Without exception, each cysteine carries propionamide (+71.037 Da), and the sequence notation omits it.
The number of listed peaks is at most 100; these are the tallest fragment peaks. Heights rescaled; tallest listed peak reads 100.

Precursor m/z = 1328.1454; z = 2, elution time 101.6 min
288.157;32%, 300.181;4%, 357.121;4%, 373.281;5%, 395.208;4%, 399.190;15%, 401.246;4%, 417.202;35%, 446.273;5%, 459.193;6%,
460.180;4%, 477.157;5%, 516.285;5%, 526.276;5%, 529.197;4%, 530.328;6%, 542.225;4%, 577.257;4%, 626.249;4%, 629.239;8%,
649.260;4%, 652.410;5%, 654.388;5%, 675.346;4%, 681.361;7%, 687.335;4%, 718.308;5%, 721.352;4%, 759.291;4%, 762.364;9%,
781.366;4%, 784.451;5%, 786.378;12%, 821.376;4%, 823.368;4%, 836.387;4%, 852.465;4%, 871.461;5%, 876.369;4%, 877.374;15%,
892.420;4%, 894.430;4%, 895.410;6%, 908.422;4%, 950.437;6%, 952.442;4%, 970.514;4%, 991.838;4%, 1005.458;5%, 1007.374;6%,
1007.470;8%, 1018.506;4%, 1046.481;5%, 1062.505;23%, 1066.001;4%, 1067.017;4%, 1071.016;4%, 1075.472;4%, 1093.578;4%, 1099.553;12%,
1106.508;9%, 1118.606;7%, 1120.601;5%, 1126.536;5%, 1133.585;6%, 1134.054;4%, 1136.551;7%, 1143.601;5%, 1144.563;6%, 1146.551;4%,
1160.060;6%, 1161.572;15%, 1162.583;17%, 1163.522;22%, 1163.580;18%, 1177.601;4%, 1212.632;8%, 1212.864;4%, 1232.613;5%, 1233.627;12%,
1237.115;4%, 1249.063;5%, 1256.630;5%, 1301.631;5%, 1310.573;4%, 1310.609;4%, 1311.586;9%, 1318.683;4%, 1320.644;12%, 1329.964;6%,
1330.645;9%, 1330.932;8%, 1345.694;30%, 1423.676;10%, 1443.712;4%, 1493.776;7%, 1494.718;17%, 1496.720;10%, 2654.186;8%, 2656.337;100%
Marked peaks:
ion	m/z
y(3)	288.16
y(4)	417.20
y(9)	1005.46
y(10)	1106.51
y(11)	1163.52
y(12)	1310.61
y(13)	1423.68
y(14)	1494.72
b(7)	821.38
b(9)	1062.51
b(10)	1161.57
b(11)	1232.61
b(12)	1345.69
y(4)-H2O	399.19
b(10)-NH3	1144.56
a(10)	1133.59
b(10) 13C	1162.58
b(10) 13C2	1163.58
Best candidate: NIATYEEQLVALFGTNM(ox)DIVEPTA
P(correct): 90%
Competing matches: none found
Modified residues: oxidation on M17 | Calculated monoisotopic mass: 2654.2785 Da | Observed mass: 2654.276 Da | Order not fixed by the main ion series: N1-E7, Q8-L9, N16-V20, P22-A24

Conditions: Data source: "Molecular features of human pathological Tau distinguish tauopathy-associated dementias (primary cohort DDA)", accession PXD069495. Sample origin: Homo sapiens. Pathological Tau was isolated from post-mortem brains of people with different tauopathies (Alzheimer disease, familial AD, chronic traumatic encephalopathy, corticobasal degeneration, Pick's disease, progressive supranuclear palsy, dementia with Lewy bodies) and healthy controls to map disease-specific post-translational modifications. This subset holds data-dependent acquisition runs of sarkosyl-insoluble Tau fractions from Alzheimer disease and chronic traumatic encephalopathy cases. Recorded for this sample: material: cerebral cortex; clinical group: chronic traumatic encephalopathy; extract: sarkosyl-insoluble fraction. Enzyme used for proteolysis: trypsin. Instrument for these spectra: timsTOF Pro.